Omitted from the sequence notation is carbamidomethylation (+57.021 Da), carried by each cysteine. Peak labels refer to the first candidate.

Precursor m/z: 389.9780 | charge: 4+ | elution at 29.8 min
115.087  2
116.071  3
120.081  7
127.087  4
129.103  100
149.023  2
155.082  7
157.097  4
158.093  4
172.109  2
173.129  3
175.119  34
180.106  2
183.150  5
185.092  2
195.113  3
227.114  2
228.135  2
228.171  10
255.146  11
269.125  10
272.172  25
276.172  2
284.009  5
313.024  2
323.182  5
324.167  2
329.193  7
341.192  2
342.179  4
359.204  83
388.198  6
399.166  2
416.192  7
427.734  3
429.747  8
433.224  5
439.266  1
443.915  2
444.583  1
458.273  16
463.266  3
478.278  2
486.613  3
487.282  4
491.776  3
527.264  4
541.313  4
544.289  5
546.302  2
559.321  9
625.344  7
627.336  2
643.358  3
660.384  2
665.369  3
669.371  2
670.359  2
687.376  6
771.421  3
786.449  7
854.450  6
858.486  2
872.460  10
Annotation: 175.12 is y_1 +R, 272.17 is y_2 +P, 359.20 is y_3 +S, 180.11 is y_3++, 458.27 is y_4 +V, 559.32 is y_5 +T, 687.38 is y_6 +Q, 786.45 is y_7 +V, 665.37 is y_12++, 443.92 is y_12+++, 486.61 is y_13+++ +K, 228.17 is b_2 +VK, 643.36 is b_6, 158.09 is y_1-NH3, 255.15 is y_2-NH3, 341.19 is y_3-H2O, 342.18 is y_3-NH3, 541.31 is y_5-H2O, 669.37 is y_6-H2O, 670.36 is y_6-NH3, 478.28 is b_5-H2O, 625.34 is b_6-H2O, 127.09 is PG-CO internal, 155.08 is PG internal, 157.10 is SP-CO internal, 185.09 is SP internal, 228.14 is VQ internal, 269.13 is PGN internal, 276.17 is FK internal, 416.19 is PGNF internal, 544.29 is PGNFK internal, 120.08 is Imm-F
Assignment: VKPGNFKVQTVSPR 99%
Elemental formula: C70H117N21O19 | Intensity explained: 58% | Cleavages seen: 10 of 13 | Protein: Pleckstrin homology domain-containing family A member 1 (PLEKHA1, Q9HB21) | Protein's organism: Homo sapiens

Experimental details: Sample from Homo sapiens. Digestion was done with trypsin. The fragments were produced by HCD.